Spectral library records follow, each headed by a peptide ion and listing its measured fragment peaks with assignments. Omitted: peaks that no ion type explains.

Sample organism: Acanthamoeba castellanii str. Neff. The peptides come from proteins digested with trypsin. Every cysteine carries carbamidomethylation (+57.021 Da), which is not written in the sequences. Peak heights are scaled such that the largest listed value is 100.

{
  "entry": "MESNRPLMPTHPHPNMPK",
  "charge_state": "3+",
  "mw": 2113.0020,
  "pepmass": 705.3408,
  "peaks": [[104.053,6,"imm. M"],[110.072,23,"imm. H"],[129.102,6,"y1-H2O+"],[147.113,4,"y1+"],[226.155,5,"y2-H2O+"],[235.119,10,"int. HP"],[244.166,20,"y2+"],[343.144,4,"int. PNM"],[577.255,4,"int. PHPNM"],[586.302,27,"y5+"],[723.360,4,"y6+"],[820.414,46,"y7+"],[828.403,9,"b7+"],[931.449,4,"a8+"],[959.438,24,"b8+"],[1139.535,9,"b10-H2O+"],[1155.573,9,"y10+"],[1157.546,21,"b10+"],[1266.603,12,"a11+"],[1276.586,5,"b11-H2O+"],[1294.604,29,"b11+"],[1500.723,12,"a13+"],[1528.707,18,"b13+"],[1739.810,38,"b15+"],[1842.853,21,"a16+"],[1870.853,27,"b16+"],[1982.960,7,"y17+"],[2114.007,100,"precursor+"]]
}
Match confidence: confident, 99%

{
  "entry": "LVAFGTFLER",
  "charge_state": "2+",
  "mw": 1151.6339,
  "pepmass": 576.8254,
  "peaks": [[120.081,12,"imm. F"],[143.118,1,"int. VA-CO"],[171.114,1,"int. VA"],[175.119,8,"y1+"],[185.165,40,"a2+"],[191.118,5,"int. AF-CO"],[213.160,26,"b2+"],[219.113,2,"int. AF"],[284.197,7,"b3+"],[564.314,3,"y4+"],[665.360,5,"y5+"],[704.370,2,"y6-H2O+"],[722.385,31,"y6+"],[851.440,1,"y7-H2O+"],[869.452,33,"y7+"],[940.489,100,"y8+"],[1039.553,7,"y9+"]]
}
Match confidence: confident, 99%

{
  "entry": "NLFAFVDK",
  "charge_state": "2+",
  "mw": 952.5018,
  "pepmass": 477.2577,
  "peaks": [[120.081,36,"imm. F"],[129.103,14,"y1-H2O+"],[130.087,8,"y1-NH3+"],[147.113,19,"y1+"],[191.118,5,"int. FA-CO"],[200.140,100,"a2+"],[219.113,17,"int. FA"],[219.150,4,"int. FV-CO"],[228.135,15,"b2+"],[247.145,7,"int. FV"],[262.140,28,"y2+"],[358.176,3,"b3-NH3+"],[361.209,18,"y3+"],[362.172,5,"int. FVD"],[366.182,21,"int. FAF"],[375.204,6,"b3+"],[465.249,3,"int. FAFV"],[508.277,24,"y4+"],[579.315,42,"y5+"],[726.382,88,"y6+"]]
}
Match confidence: confident, 99%

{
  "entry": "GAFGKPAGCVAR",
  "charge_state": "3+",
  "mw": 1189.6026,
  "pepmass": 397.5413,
  "peaks": [[101.072,18,"a2+"],[120.081,28,"imm. F"],[129.066,9,"b2+"],[141.102,2,"int. PA-CO"],[169.097,3,"int. PA"],[175.119,3,"y1+"],[186.124,14,"int. GK"],[205.097,1,"int. FG"],[246.156,3,"y2+"],[333.190,1,"int. FGK"],[345.225,4,"y3+"],[505.255,2,"y4+"],[562.276,7,"y5+"],[633.314,9,"y6+"],[713.343,2,"y7-NH3+"],[730.367,100,"y7+"],[858.464,6,"y8+"],[1062.552,10,"y10+"]]
}
Match confidence: confident, 99%

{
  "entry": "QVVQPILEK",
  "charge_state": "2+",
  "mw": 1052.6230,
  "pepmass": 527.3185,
  "peaks": [[101.072,14,"a1+"],[129.102,27,"y1-H2O+"],[130.086,9,"y1-NH3+"],[147.113,19,"y1+"],[183.149,6,"int. PI-CO"],[200.139,33,"a2+"],[210.124,15,"b2-H2O+"],[211.108,7,"b2-NH3+"],[211.144,8,"int. PI"],[228.134,28,"b2+"],[258.145,11,"y2-H2O+"],[276.155,12,"y2+"],[309.193,6,"b3-H2O+"],[310.172,10,"b3-NH3+"],[324.228,6,"int. PIL"],[327.203,7,"b3+"],[389.239,22,"y3+"],[437.251,16,"b4-H2O+"],[453.271,14,"int. PILE"],[534.305,6,"b5-H2O+"],[599.377,100,"y5+"],[647.390,11,"b6-H2O+"],[709.425,19,"y6-H2O+"],[710.410,36,"y6-NH3+"],[727.436,10,"y6+"],[760.474,11,"b7-H2O+"],[826.504,46,"y7+"],[889.517,7,"b8-H2O+"]]
}
Match confidence: confident, 99%

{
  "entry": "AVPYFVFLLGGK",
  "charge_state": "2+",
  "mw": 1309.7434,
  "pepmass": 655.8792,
  "peaks": [[120.081,16,"imm. F"],[136.076,6,"imm. Y"],[143.118,20,"a2+"],[171.112,11,"b2+"],[233.129,53,"int. PY-CO"],[261.124,28,"int. PY"],[261.154,7,"y3+"],[374.239,7,"y4+"],[408.193,18,"int. PYF"],[570.824,10,"y10++"],[634.391,34,"y6+"],[733.455,33,"y7+"],[880.525,100,"y8+"],[1140.640,14,"y10+"]]
}
Match confidence: confident, 99%